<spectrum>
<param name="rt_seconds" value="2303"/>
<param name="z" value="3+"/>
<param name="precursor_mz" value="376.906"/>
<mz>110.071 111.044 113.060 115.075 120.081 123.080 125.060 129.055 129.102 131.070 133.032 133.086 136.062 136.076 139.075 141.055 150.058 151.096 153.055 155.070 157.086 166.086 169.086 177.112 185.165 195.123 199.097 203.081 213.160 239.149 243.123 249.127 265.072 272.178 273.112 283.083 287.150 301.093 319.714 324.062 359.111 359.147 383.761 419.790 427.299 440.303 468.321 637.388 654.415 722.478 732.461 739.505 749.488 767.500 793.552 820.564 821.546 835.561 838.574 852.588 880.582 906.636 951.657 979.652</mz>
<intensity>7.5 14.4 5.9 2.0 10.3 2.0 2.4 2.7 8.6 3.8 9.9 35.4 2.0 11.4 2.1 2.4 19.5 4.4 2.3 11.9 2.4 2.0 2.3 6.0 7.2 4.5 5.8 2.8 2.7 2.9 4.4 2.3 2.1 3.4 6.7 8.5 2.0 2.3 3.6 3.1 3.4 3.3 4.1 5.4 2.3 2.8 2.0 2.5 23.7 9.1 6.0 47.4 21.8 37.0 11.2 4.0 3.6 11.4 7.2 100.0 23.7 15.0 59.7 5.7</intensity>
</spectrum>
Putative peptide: RVRNKLIVM
P(correct): 0.99
Modified residues: none; Chemical formula: C49H93N17O11S; Calculated mass: 1127.6961 Da; Intensity explained: 55%; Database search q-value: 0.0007; From protein: Transcription elongation factor A protein-like 9 (TCEAL9, Q9UHQ7); Position in protein: 82-90; Species: Homo sapiens
Peak assignments:
ion	m/z
y1	150.058
y2	249.127
b5	654.415
b6	767.500
b7	880.582
b8	979.652
b2-NH3	239.149
b2-NH3++	120.081
b5-NH3	637.388
b6-H2O	749.488
a6	739.505
a7	852.588
a8	951.657

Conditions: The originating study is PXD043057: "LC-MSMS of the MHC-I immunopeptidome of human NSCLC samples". Sample origin: Homo sapiens. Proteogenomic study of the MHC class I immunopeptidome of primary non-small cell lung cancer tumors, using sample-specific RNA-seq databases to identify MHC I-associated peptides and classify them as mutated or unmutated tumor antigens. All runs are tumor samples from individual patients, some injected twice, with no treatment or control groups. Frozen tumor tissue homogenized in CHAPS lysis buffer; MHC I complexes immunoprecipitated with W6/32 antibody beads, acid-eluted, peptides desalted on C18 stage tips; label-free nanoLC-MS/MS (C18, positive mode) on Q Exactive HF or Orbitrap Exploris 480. Conditions of this sample: material: lung tumor tissue; clinical group: non-small cell lung carcinoma; extract: MHC class I immunoprecipitation (W6/32), eluted peptides. Sample preparation did not include digestion with a protease.